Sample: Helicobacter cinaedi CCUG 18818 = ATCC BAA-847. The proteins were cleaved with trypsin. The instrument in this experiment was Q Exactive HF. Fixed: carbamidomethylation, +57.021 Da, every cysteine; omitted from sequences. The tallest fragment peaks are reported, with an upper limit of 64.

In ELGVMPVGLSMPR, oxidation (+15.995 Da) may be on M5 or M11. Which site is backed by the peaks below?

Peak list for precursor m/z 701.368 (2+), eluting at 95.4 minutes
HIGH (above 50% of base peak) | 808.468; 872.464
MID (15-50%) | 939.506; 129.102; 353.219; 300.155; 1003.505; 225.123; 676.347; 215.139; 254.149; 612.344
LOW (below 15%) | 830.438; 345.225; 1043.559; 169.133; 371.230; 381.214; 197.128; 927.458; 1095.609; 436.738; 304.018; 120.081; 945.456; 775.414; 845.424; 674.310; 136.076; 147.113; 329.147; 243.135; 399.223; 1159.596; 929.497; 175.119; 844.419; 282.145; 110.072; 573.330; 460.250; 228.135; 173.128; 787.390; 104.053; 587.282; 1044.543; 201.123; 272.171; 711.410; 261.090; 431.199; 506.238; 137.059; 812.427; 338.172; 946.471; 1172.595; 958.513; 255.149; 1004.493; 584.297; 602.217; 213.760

Supporting ion data: y8++ at 436.738, y6+ at 676.347 and y8+ at 872.464. Fit: M11, not M5. The peptide is ELGVMPVGLSM[+15.9949]PR, with the modification on M11.

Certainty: 99%
Peak labels: 175.12 -> y1+; 272.17 -> y2+; 506.24 -> y4+; 676.35 -> y6+; 775.41 -> y7+; 872.46 -> y8+; 436.74 -> y8++; 1003.51 -> y9+; 1159.60 -> y11+; 243.14 -> b2+; 300.16 -> b3+; 399.22 -> b4+; 255.15 -> y2-NH3+; 612.34 -> y6-CH4SO+; 711.41 -> y7-CH4SO+; 808.47 -> y8-CH4SO+; 939.51 -> y9-CH4SO+; 225.12 -> b2-H2O+; 282.15 -> b3-H2O+; 381.21 -> b4-H2O+; 215.14 -> a2+; 371.23 -> a4+; 254.15 -> internal PVG; 104.05 -> Imm-M